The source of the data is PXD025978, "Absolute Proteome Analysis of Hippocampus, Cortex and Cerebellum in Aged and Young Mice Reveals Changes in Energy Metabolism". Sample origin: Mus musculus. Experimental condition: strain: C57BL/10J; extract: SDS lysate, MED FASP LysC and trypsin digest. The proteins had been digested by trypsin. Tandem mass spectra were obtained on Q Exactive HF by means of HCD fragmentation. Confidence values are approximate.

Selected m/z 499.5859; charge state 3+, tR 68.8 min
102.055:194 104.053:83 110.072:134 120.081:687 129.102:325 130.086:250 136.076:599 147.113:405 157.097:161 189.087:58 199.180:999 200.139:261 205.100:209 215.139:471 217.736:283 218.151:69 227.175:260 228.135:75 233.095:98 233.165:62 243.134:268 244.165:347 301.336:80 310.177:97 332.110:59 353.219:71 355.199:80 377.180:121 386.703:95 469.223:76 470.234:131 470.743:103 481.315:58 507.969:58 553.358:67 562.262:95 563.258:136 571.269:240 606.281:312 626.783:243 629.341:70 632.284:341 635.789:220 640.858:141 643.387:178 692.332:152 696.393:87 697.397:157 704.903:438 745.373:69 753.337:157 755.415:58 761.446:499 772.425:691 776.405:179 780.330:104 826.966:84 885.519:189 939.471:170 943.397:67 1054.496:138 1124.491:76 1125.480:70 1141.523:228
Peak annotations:
102.055 imm(E)
120.081 imm(F)
129.102 y1-H2O
130.086 y1-NH3
136.076 imm(Y)
147.113 y1
199.180 a2
215.139 internal LE-CO
227.175 b2
243.134 internal LE
310.177 y2
332.110 internal ESD
470.234 y6++
562.262 y8-H2O++
571.269 y8++
626.783 y9-H2O++
629.341 y4
635.789 y9++
692.332 y10++
776.405 y5
939.471 y6
1054.496 y7
1124.491 y8-NH3
1141.523 y8
Putative peptide: LLESDYFRYYK (99%)
Molecular formula: C72H101N15O20 | Matched intensity: 51% | Bond coverage: 9 of 10 | From protein: ERO1-like protein alpha (Ero1a, Q8R180) | Observed mass: 1495.736 Da